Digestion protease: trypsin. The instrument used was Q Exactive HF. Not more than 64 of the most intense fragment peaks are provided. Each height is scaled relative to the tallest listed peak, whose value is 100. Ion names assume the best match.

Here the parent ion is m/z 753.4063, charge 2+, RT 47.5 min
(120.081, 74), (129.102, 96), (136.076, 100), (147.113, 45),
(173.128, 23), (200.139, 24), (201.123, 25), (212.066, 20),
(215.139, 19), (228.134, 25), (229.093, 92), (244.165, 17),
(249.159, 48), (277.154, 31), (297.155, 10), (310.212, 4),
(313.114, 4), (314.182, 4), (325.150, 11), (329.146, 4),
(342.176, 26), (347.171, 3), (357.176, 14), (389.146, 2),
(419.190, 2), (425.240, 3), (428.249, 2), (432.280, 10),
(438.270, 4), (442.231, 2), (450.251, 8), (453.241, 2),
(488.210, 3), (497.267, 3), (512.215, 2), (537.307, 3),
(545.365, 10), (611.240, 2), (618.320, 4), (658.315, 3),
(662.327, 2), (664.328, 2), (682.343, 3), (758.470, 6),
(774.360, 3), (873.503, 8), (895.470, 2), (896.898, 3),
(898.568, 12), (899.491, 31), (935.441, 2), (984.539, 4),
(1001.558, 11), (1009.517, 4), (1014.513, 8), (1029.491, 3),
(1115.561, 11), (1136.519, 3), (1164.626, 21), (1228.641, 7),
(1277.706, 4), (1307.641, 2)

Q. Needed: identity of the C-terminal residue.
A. Lysine, K.

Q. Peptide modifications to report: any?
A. No, nothing to report.

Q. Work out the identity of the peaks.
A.
129.102 → y(1)-H2O
136.076 → Imm-Y
147.113 → y(1)
200.139 → y(2)-H2O
201.123 → y(2)-NH3
212.066 → b(2)-NH3
215.139 → int(LT)
228.134 → int(NI)
229.093 → b(2)
249.159 → int(IY-CO)
277.154 → int(IY)
314.182 → a(3)
325.150 → b(3)-NH3
329.146 → int(DNV)
342.176 → b(3)
428.249 → y(8)-H2O²⁺
432.280 → y(4)
442.231 → int(DNVL)
488.210 → b(4)-NH3
545.365 → y(5)
758.470 → y(7)
873.503 → y(8)
984.539 → y(9)-NH3
1001.558 → y(9)
1164.626 → y(10)
1277.706 → y(11)

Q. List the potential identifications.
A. NNIYQDNVLTLAK
Reliability: 90%
Other contenders: none

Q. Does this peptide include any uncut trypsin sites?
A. Zero missed sites.